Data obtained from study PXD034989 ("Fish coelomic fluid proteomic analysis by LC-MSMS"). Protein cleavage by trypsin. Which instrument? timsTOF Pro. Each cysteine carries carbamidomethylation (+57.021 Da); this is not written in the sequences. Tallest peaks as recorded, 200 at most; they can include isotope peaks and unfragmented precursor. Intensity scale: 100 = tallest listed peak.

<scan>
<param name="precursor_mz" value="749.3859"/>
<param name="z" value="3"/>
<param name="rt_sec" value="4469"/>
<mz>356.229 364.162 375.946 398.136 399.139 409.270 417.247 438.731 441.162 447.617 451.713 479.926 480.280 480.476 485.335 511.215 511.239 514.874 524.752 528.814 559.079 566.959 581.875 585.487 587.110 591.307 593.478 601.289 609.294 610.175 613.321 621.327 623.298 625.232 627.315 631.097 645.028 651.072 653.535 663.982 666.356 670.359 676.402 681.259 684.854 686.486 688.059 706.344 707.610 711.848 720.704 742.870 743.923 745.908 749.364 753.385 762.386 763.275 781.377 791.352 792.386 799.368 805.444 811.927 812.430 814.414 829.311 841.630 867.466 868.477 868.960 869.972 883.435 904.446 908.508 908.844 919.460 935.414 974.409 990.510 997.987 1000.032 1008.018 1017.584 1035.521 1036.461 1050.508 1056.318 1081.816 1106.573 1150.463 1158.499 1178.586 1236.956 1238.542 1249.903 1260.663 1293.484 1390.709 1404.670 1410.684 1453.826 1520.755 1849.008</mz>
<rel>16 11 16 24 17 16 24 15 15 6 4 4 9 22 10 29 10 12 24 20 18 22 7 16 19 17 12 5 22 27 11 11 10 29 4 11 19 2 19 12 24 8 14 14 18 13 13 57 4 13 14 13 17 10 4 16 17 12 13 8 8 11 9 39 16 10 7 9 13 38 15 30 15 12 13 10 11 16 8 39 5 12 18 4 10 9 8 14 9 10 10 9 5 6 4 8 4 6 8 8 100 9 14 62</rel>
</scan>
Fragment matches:
| m/z | ion |
|---|---|
| 364.16 | int PHE |
| 398.14 | b3 |
| 511.22 | b4 |
| 591.31 | y5 |
| 753.39 | y14-18^2 |
| 762.39 | y14^2 |
| 811.93 | y15^2 |
| 812.43 | y15^2 iso1 |
| 814.41 | y7-18 |
| 868.48 | y16^2 |
| 919.46 | y8 |
| 990.51 | y9 |
| 997.99 | b18-18^2 |
| 1050.51 | b19^2 |
| 1410.68 | y13 |
| 1849.01 | y17 |
ID: SYM[Oxidation]LLVLPHEGASLQDIESK
Chance of being right: 90%
Mods: oxidation on M3 | Elemental formula: C99H160N24O33S | Precursor error: +2.6 ppm | Matched intensity: 28% | Bonds covered: 9 of 19 | Neutral mass: 2245.136 Da | Order not fixed by the main ion series: S1-M3, P8-G11, S13-Q15, D16-S19